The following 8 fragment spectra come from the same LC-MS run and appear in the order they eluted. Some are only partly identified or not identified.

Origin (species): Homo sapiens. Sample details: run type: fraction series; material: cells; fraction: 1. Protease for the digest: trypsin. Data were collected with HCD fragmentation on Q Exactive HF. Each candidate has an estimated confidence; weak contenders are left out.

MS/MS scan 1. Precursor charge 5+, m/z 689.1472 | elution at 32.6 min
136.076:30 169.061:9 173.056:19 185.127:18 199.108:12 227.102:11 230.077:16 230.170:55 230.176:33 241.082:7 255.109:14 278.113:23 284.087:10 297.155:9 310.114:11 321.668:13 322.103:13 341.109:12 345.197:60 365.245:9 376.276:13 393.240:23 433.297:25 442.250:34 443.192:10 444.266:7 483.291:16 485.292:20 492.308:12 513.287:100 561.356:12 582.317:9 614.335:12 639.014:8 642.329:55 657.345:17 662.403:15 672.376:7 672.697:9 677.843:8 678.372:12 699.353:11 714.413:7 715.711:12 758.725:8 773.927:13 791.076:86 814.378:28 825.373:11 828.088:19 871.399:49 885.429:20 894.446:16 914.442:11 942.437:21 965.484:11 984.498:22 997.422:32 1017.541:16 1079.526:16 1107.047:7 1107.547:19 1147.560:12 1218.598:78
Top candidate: [TMT6plex]-DPAEGDGAQPEETPRDGDK[TMT6plex]PEETQGK[TMT6plex] selected as M+1 (99%)
Identified fragments: 376.276 -> y1, 433.297 -> y2, 561.356 -> y3, 662.403 -> y4, 1017.541 -> y7, 773.927 -> y10^2+, 639.014 -> y13^3+, 672.697 -> y14^3+, 715.711 -> y15^3+, 758.725 -> y16^3+, 791.076 -> y17^3+, 345.197 -> b1, 442.250 -> b2, 513.287 -> b3, 642.329 -> b4, 699.353 -> b5, 814.378 -> b6, 871.399 -> b7, 942.437 -> b8, 485.292 -> a3, 614.335 -> a4, 914.442 -> a8, 173.056 -> GD internal, 199.108 -> TP internal, 227.102 -> PE internal, 230.077 -> GDG internal, 297.155 -> AQP internal, 230.170 -> cleaved tag

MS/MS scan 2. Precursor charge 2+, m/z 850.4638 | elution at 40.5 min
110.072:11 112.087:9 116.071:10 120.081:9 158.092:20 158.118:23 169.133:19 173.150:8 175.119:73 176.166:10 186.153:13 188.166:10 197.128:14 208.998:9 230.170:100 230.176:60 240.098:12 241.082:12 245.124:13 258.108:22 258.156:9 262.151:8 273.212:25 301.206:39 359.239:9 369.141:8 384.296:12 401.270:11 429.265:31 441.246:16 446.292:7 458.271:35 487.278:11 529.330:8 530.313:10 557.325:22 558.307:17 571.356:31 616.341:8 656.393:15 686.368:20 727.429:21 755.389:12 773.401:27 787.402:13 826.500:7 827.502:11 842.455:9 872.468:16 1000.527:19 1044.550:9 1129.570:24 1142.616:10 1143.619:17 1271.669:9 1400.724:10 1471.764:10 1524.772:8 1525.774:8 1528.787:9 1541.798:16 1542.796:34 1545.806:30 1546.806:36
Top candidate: [TMT6plex]-AQQVAVQ[Deamidated]EQEIAR (90%)
Identified fragments: 175.119 -> y1, 359.239 -> y3, 616.341 -> y5, 1271.669 -> y11, 301.206 -> b1, 429.265 -> b2, 557.325 -> b3, 656.393 -> b4, 727.429 -> b5, 826.500 -> b6, 158.092 -> y1-NH3, 273.212 -> a1, 401.270 -> a2, 529.330 -> a3, 112.087 -> imm(R-NH3), 230.170 -> cleaved tag

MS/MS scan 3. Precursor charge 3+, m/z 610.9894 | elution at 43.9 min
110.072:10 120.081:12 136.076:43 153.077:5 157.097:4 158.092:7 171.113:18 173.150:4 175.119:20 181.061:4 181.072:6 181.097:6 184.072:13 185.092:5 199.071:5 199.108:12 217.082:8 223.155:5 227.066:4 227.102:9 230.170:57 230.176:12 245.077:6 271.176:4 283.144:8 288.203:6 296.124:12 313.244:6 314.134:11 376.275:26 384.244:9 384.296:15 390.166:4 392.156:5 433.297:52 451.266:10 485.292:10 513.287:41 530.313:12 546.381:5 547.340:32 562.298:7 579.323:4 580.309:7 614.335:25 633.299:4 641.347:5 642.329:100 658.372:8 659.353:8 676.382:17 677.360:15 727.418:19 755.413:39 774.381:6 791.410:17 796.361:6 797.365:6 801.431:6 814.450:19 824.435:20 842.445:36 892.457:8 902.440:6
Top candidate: [TMT6plex]-PGEELSPTDENGK[TMT6plex] (99%)
Identified fragments: 376.275 -> y1, 433.297 -> y2, 547.340 -> y3, 676.382 -> y4, 791.410 -> y5, 892.457 -> y6, 384.244 -> b2, 513.287 -> b3, 642.329 -> b4, 755.413 -> b5, 842.445 -> b6, 530.313 -> y3-NH3, 658.372 -> y4-H2O, 659.353 -> y4-NH3, 774.381 -> y5-NH3, 824.435 -> b6-H2O, 485.292 -> a3, 614.335 -> a4, 727.418 -> a5, 814.450 -> a6, 157.097 -> SP-CO internal, 171.113 -> PT-CO internal, 181.097 -> PT-H2O internal, 185.092 -> SP internal, 199.071 -> TD-H2O internal, 199.108 -> PT internal, 217.082 -> TD internal, 227.066 -> DE-H2O internal, 245.077 -> DE internal, 296.124 -> PTD-H2O internal, 314.134 -> PTD internal, 230.170 -> cleaved tag

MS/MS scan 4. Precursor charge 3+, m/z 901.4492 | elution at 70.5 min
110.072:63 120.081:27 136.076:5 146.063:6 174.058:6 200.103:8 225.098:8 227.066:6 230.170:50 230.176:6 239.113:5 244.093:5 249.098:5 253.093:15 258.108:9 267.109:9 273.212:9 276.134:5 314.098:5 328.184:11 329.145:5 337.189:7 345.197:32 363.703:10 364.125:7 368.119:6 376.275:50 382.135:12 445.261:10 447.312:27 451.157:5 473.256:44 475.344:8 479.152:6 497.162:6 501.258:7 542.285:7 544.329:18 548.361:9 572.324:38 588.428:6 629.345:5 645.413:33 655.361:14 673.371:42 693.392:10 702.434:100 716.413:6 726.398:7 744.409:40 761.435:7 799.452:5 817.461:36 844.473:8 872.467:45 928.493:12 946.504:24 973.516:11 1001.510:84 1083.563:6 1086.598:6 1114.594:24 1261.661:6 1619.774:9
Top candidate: [TMT6plex]-DQVTAQEIFQDN[Deamidated]HEDGPTAK[TMT6plex] (65%); or [TMT6plex]-DQVTAQEIFQ[Deamidated]DNHEDGPTAK[TMT6plex] (30%)
These differ only in where the modification sits.
Identified fragments (top candidate): 376.275 -> y1, 447.312 -> y2, 548.361 -> y3, 645.413 -> y4, 702.434 -> y5, 817.461 -> y6, 946.504 -> y7, 1083.563 -> y8, 542.285 -> y8^2+, 345.197 -> b1, 473.256 -> b2, 572.324 -> b3, 673.371 -> b4, 744.409 -> b5, 872.467 -> b6, 1001.510 -> b7, 1114.594 -> b8, 1261.661 -> b9, 1619.774 -> b12, 799.452 -> y6-H2O, 928.493 -> y7-H2O, 655.361 -> b4-H2O, 726.398 -> b5-H2O, 445.261 -> a2, 544.329 -> a3, 716.413 -> a5, 844.473 -> a6, 973.516 -> a7, 1086.598 -> a8, 200.103 -> AQ internal, 225.098 -> N[Deamidated]H-CO internal, 239.113 -> HE-CO internal, 244.093 -> QD internal, 249.098 -> HE-H2O internal, 253.093 -> N[Deamidated]H internal, 258.108 -> QE internal, 267.109 -> HE internal, 276.134 -> FQ internal, 329.145 -> AQE internal, 364.125 -> N[Deamidated]HE-H2O internal, 368.119 -> DN[Deamidated]H internal, 382.135 -> N[Deamidated]HE internal, 497.162 -> DN[Deamidated]HE internal, 110.072 -> imm(H), 120.081 -> imm(F), 230.170 -> cleaved tag

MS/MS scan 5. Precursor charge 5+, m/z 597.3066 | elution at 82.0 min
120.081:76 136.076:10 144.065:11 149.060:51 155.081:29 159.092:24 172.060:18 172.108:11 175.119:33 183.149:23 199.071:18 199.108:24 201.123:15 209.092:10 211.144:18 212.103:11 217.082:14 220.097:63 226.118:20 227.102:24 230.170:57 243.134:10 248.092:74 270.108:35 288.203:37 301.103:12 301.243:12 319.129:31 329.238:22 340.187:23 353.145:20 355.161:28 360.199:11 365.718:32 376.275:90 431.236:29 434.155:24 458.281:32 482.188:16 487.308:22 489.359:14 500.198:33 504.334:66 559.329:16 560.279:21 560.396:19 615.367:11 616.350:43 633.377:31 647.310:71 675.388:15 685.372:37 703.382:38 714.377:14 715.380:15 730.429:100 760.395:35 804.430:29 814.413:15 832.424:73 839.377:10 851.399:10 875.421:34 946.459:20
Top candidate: [TMT6plex]-VETGSEPGDTEPLELGGPGAEPEQK[TMT6plex] selected as M+1 (90%)
Identified fragments: 376.275 -> y1, 504.334 -> y2, 633.377 -> y3, 730.429 -> y4, 365.718 -> y4^2+, 329.238 -> b1, 458.281 -> b2, 559.329 -> b3, 616.350 -> b4, 703.382 -> b5, 832.424 -> b6, 487.308 -> y2-NH3, 615.367 -> y3-H2O, 685.372 -> b5-H2O, 814.413 -> b6-H2O, 301.243 -> a1, 675.388 -> a5, 804.430 -> a6, 212.103 -> GGP internal, 226.118 -> PGA internal, 270.108 -> PGD internal, 340.187 -> EPL internal, 355.161 -> PEQ internal, 500.198 -> PGDTE internal, 230.170 -> cleaved tag

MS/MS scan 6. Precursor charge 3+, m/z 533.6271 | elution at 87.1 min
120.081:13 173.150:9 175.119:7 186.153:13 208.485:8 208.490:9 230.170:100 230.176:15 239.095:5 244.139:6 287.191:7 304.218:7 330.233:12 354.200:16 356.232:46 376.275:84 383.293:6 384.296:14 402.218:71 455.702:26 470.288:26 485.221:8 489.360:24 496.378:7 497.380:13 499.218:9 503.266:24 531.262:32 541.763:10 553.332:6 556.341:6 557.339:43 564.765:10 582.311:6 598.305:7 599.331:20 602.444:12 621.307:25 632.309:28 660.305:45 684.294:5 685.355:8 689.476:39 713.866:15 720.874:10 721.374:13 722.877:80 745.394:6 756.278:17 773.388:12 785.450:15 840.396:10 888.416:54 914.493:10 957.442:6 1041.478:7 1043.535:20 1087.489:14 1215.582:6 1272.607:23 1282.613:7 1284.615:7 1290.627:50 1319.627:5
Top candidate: [TMT6plex]-GDEELDSLIK[TMT6plex] + a sodium ion in place of a proton (+21.982 Da) (site open) (90%)
Identified fragments: 376.275 -> y1, 489.360 -> y2, 602.444 -> y3, 689.476 -> y4, 470.288 -> y6^2+, 599.331 -> y8^2+, 287.191 -> b1, 402.218 -> b2, 531.262 -> b3, 660.305 -> b4, 773.388 -> b5, 503.266 -> a3, 632.309 -> a4, 745.394 -> a5, 230.170 -> cleaved tag

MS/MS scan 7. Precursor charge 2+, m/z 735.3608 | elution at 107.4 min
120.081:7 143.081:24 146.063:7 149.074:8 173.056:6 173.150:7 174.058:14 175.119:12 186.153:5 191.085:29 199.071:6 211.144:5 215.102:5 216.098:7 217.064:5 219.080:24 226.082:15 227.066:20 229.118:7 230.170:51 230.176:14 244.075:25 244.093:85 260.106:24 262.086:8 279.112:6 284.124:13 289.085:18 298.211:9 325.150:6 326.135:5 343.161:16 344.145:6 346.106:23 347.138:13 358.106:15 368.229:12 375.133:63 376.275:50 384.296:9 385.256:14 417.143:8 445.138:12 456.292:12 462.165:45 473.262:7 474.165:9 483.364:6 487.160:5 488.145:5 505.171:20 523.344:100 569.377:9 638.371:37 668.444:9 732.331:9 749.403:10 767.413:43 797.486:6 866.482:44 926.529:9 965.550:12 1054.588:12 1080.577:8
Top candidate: NM[Oxidation]QDVVEDFK[TMT6plex] (99%)
Identified fragments: 376.275 -> y1, 523.344 -> y2, 638.371 -> y3, 767.413 -> y4, 866.482 -> y5, 965.550 -> y6, 1080.577 -> y7, 262.086 -> b2, 505.171 -> b4, 749.403 -> y4-H2O, 244.075 -> b2-H2O, 487.160 -> b4-H2O, 488.145 -> b4-NH3, 326.135 -> VED-H2O internal, 343.161 -> QDV internal, 344.145 -> VED internal, 120.081 -> imm(F), 230.170 -> cleaved tag

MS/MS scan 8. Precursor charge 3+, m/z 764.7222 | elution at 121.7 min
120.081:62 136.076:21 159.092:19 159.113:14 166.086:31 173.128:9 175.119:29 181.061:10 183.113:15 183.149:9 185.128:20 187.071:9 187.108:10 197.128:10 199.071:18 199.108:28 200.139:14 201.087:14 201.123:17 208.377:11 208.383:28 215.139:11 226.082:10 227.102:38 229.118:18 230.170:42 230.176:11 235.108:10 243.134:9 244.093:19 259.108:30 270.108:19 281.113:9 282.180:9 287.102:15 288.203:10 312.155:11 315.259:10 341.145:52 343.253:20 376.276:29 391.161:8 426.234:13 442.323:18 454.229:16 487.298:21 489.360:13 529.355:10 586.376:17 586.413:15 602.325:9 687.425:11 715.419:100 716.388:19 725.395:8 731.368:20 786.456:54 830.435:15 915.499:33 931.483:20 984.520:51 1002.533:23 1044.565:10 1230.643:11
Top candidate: [TMT6plex]-IVSGEAESVEVTPENLQDF (99%)
Identified fragments: 166.086 -> y1, 281.113 -> y2, 343.253 -> b1, 442.323 -> b2, 529.355 -> b3, 586.376 -> b4, 715.419 -> b5, 786.456 -> b6, 915.499 -> b7, 1002.533 -> b8, 1230.643 -> b10, 391.161 -> y3-H2O, 984.520 -> b8-H2O, 315.259 -> a1, 687.425 -> a5, 341.145 -> PEN internal, 454.229 -> PENL internal, 120.081 -> imm(F), 230.170 -> cleaved tag